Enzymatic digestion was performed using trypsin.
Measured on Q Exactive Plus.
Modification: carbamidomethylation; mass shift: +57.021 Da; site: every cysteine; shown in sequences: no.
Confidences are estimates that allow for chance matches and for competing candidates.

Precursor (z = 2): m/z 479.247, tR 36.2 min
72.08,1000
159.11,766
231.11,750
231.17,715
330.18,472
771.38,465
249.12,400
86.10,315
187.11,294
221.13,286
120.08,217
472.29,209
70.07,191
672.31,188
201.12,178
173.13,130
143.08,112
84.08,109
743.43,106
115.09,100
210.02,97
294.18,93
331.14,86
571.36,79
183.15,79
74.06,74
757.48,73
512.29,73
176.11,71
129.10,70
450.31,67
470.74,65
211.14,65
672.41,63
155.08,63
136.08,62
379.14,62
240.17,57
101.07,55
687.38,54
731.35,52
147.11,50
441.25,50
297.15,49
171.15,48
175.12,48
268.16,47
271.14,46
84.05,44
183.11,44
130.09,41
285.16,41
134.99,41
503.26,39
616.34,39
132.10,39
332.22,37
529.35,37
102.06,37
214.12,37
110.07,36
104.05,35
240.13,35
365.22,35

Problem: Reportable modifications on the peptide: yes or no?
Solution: No reportable modification.

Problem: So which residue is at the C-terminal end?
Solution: Lysine, written K.

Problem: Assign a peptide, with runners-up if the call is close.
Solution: {"SVVCAFFK": "99%"}

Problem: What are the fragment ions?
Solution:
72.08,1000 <imm V>
159.11,766 <a2>
231.11,750 <?>
231.17,715 <?>
330.18,472 <?>
771.38,465 <y6>
249.12,400 <?>
86.10,315 <?>
187.11,294 <b2>
221.13,286 <?>
120.08,217 <imm F>
472.29,209 <?>
70.07,191 <?>
672.31,188 <y5>
201.12,178 <?>
173.13,130 <?>
143.08,112 <?>
84.08,109 <imm K-NH3>
743.43,106 <?>
115.09,100 <?>
210.02,97 <?>
294.18,93 <y2>
331.14,86 <int. VCA>
571.36,79 <?>
183.15,79 <?>
74.06,74 <?>
757.48,73 <?>
512.29,73 <y4>
176.11,71 <?>
129.10,70 <y1-H2O>
450.31,67 <?>
470.74,65 <?>
211.14,65 <?>
672.41,63 <?>
155.08,63 <?>
136.08,62 <?>
379.14,62 <int. CAF>
240.17,57 <?>
101.07,55 <?>
687.38,54 <?>
731.35,52 <?>
147.11,50 <y1>
441.25,50 <y3>
297.15,49 <?>
171.15,48 <?>
175.12,48 <?>
268.16,47 <b3-H2O>
271.14,46 <?>
84.05,44 <?>
183.11,44 <?>
130.09,41 <y1-NH3>
285.16,41 <?>
134.99,41 <?>
503.26,39 <?>
616.34,39 <?>
132.10,39 <?>
332.22,37 <?>
529.35,37 <?>
102.06,37 <?>
214.12,37 <?>
110.07,36 <?>
104.05,35 <?>
240.13,35 <?>
365.22,35 <?>

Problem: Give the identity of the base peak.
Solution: The signal at m/z 72.08 is annotated imm V: the immonium ion of valine.

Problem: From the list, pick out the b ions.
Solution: b2.

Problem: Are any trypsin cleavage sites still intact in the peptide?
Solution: Zero missed sites.

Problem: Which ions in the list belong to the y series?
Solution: y1, y2, y3, y4, y5 and y6.